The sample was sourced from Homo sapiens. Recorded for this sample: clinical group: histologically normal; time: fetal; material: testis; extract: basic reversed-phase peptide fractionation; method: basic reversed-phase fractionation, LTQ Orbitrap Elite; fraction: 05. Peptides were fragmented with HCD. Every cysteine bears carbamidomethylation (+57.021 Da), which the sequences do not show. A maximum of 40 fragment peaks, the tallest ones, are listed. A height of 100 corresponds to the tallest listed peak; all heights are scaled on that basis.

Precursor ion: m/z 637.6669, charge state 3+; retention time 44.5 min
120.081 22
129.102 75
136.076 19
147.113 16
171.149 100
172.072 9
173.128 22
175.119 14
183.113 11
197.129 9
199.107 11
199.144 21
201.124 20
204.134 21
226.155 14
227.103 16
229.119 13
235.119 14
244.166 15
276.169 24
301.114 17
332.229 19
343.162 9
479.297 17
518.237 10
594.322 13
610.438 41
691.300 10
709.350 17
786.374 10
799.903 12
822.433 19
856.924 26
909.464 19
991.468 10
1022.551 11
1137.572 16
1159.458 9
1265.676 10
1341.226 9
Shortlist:
1) VVNGEFKDLSLDDFKGK: 99%
Mods: none; Monoisotopic mass: 1909.9785 Da; Precursor error: +0.2 ppm; Share of listed intensity explained: 71%; Protein match: Thioredoxin-dependent peroxide reductase, mitochondrial (PRDX3, P30048); Residues: 77-93; Precursor neutral mass: 1909.979 Da
Fragment annotation:
120.081 22 imm. F
129.102 75 y1-H2O+
136.076 19 ?
147.113 16 y1+
171.149 100 a2+
172.072 9 int. NG
173.128 22 int. LS-CO
175.119 14 ?
183.113 11 int. LS-H2O
197.129 9 ?
199.107 11 ?
199.144 21 b2+
201.124 20 int. LS
204.134 21 y2+
226.155 14 ?
227.103 16 ?
229.119 13 int. DL
235.119 14 ?
244.166 15 ?
276.169 24 int. FK
301.114 17 int. NGE
332.229 19 y3+
343.162 9 ?
479.297 17 y4+
518.237 10 ?
594.322 13 y5+
610.438 41 ?
691.300 10 ?
709.350 17 y6+
786.374 10 ?
799.903 12 y14++
822.433 19 y7+
856.924 26 y15++
909.464 19 y8+
991.468 10 ?
1022.551 11 y9+
1137.572 16 y10+
1159.458 9 ?
1265.676 10 y11+
1341.226 9 ?